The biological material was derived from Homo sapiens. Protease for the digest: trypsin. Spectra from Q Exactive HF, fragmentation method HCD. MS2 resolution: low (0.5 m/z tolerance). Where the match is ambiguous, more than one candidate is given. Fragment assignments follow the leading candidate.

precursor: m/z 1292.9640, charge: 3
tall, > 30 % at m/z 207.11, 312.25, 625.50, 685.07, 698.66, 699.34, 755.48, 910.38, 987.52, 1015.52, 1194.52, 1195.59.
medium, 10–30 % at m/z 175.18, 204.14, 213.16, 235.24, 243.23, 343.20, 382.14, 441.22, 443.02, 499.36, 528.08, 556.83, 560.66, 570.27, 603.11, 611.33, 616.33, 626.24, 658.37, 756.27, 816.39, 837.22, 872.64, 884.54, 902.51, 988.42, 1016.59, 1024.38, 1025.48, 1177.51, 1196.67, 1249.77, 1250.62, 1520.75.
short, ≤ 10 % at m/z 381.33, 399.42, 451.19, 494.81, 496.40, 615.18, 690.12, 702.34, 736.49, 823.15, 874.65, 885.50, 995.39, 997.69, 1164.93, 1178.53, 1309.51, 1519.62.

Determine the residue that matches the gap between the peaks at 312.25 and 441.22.
That is a gap of 128.97, so it matches glutamate (E) (residue mass 129.04).

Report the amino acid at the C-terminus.
Arginine, symbol R.

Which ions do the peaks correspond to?
| m/z | ion |
|---|---|
| 175.18 | y(1) |
| 312.25 | y(2) |
| 441.22 | y(3) |
| 570.27 | y(4) |
| 699.34 | y(5) |
| 910.38 | y(7) |
| 1024.38 | y(8) |
| 1194.52 | y(10) |
| 1309.51 | y(11) |
| 1519.62 | y(13) |
| 343.20 | b(3) |
| 702.34 | b(6) |
| 902.51 | b(8) |
| 1015.52 | b(9) |
| 556.83 | b(10) 2+ |
| 1249.77 | b(11) |
| 625.50 | b(11) 2+ |
| 698.66 | b(12) 2+ |
| 755.48 | b(13) 2+ |
| 837.22 | b(14) 2+ |
| 872.64 | b(15) 2+ |
| 1177.51 | y(10)-NH3 |
| 884.54 | b(8)-H2O |
| 1016.59 | b(9) 13C |
| 1178.53 | y(10)-NH3 13C |
| 1195.59 | y(10) 13C |
| 1250.62 | b(11) 13C |

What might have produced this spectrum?
EGRPVYISLPHFLYASPDVSEPIDGLNPNEEEHR
Assignment confidence: 0.99

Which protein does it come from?
Platelet glycoprotein 4 (CD36, P16671), residues 335 to 368.

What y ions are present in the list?
y1, y2, y3, y4, y5, y7, y8, y10, y11 and y13.